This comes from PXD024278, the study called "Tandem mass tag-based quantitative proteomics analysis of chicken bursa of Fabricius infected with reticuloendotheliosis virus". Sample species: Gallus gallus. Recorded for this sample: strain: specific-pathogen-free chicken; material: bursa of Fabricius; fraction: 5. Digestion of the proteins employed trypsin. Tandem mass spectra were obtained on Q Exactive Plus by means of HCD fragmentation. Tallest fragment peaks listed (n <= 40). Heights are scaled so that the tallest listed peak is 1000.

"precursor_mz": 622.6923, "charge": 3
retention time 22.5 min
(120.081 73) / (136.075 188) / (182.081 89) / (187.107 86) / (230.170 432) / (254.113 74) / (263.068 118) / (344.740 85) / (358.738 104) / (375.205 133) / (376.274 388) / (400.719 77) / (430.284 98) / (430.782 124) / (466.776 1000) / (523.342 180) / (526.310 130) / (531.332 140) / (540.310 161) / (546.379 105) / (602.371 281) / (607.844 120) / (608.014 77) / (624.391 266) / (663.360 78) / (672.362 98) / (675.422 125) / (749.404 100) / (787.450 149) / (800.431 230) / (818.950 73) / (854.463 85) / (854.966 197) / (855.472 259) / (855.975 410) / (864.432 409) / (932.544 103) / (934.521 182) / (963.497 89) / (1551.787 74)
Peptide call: [+229.1629]-K[+229.1629]ETDFYTFK[+229.1629], 0.99
PTMs: a TMT 6/10/11-plex tag on the N-terminus, a TMT 6/10/11-plex tag on K1 and a TMT 6/10/11-plex tag on K9
Elemental formula: C80[13C]12H139N14[15N]3O23
Calculated monoisotopic mass: 1865.0543 Da
Explained intensity: 47%
Bond coverage: 6 of 8
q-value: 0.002
Species: Gallus gallus
Precursor neutral mass: 1865.055 Da
Specificity: one end was not made by the enzyme
Stretches of unproven order: K1-E2, T3-D4
Ions assigned: 376.27 y(1) +K[+229.1629], 523.34 y(2) +F, 624.39 y(3) +T, 787.45 y(4) +Y, 934.52 y(5) +F, 358.74 b(2)++ +[+229.1629]-K[+229.1629]E, 932.54 b(4) +TD, 466.78 b(4)++, 540.31 b(5)++ +F, 672.36 b(7)++ +YT, 663.36 b(7)-H2O++, 120.08 imm(F), 136.08 imm(Y), 230.17 cleaved tag